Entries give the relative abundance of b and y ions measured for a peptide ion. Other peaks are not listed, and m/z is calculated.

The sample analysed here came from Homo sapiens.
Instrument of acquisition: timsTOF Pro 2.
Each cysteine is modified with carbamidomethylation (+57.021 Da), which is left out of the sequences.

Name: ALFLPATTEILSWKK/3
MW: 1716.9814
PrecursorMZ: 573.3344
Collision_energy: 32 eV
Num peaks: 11
332.197 574 b3
461.287 999 y3
548.319 459 y4
553.316 781 y9++
637.361 689 y11++
661.403 287 y5
903.530 517 y7
1004.578 126 y8
1105.625 471 y9
1176.662 230 y10
1273.715 241 y11

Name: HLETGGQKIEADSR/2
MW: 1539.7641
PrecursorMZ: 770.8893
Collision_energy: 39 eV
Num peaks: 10
251.150 999 b2
262.151 988 y2
448.215 252 y4
577.258 768 y5
818.437 505 y7
851.437 105 b8
1093.564 221 b10
1161.586 252 y11
1279.628 116 b12
1290.628 358 y12

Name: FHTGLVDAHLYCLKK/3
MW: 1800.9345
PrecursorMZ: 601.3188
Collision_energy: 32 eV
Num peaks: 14
275.208 255 y2
285.135 530 b2
386.182 255 b3
481.268 999 y7++
516.787 285 y8++
548.323 245 y4
556.288 296 b5
623.834 826 y10++
627.817 540 b11++
711.386 816 y5
770.383 255 b7
1147.593 377 y9
1246.661 112 y10
1359.745 245 y11

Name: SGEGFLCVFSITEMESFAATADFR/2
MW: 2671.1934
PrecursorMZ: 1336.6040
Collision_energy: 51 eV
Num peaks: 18
322.187 910 y2
478.193 954 b5
508.251 760 y4
591.277 343 b6
609.299 403 y5
680.336 164 y6
751.308 507 b7
751.373 507 y7
850.376 373 b8
985.474 313 y9
997.445 507 b9
1084.477 328 b10
1197.561 999 b11
1245.557 477 y11
1298.609 179 b12
1374.599 343 y12
1475.647 522 y13
1558.692 149 b14

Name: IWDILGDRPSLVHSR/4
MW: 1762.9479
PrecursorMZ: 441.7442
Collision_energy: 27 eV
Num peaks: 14
262.151 85 y2
399.210 398 y3
415.198 104 b3
476.278 151 y8++
498.278 133 y4
562.302 999 y10++
611.362 109 y5
618.844 805 y11++
675.386 156 y12++
698.387 303 b6
732.900 360 y13++
795.425 218 b14++
795.447 260 y7
1066.575 194 y9

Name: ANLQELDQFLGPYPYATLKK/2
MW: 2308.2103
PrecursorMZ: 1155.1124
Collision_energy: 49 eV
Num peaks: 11
489.340 265 y4
556.273 224 b5
784.384 449 b7
820.493 449 y7
1080.609 775 y9
1137.630 999 y10
1172.595 245 b10
1229.616 897 b11
1250.714 224 y11
1586.785 224 b14
1640.868 510 y14

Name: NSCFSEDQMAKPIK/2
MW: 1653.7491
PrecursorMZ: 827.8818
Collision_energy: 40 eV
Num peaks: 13
357.250 500 y3
362.113 982 b3
485.345 982 y4
509.181 706 b4
556.382 672 y5
596.213 672 b5
815.481 258 y7
840.283 172 b7
930.508 999 y8
968.341 999 b8
1059.550 947 y9
1146.582 413 y10
1293.651 241 y11